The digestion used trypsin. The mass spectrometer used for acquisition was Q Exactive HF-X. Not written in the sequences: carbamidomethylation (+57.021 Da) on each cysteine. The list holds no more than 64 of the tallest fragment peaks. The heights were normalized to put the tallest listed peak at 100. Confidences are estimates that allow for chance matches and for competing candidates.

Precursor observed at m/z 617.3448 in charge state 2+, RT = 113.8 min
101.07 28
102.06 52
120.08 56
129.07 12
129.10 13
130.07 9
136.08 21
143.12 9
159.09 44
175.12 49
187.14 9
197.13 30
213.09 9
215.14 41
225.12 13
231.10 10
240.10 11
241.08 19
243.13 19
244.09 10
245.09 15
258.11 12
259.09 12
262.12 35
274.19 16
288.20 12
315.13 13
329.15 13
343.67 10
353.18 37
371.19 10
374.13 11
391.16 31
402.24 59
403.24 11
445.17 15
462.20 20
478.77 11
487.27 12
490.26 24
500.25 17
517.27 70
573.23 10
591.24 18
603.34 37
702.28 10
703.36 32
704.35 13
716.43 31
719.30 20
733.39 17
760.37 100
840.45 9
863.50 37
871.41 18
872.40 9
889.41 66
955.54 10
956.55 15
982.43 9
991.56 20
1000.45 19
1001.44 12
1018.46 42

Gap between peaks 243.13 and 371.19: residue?
A gap of 128.06 fits glutamine (Q), residue mass 128.06.

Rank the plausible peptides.
EIQFILSEVR
Estimated probability: 99%

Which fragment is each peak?
Imm-Q (101.07); a1 (102.06); Imm-F (120.08); y1 (175.12); a2 (215.14); b2-H2O (225.12); b2 (243.13); y2 (274.19); b3-H2O (353.18); b3 (371.19); y8-H2O++ (487.27); y4 (490.26); b4-H2O (500.25); y5 (603.34); y6 (716.43); y7 (863.50); y8 (991.56)
Probable second peptide in the scan: FNEAEQIEEGWDNIR [z=3] - b2 (262.12); y2 (288.20); b3 (391.16); y3 (402.24); b4 (462.20); y4 (517.27); y5 (703.36); b6 (719.30); y6 (760.37); y7 (889.41); y8 (1018.46)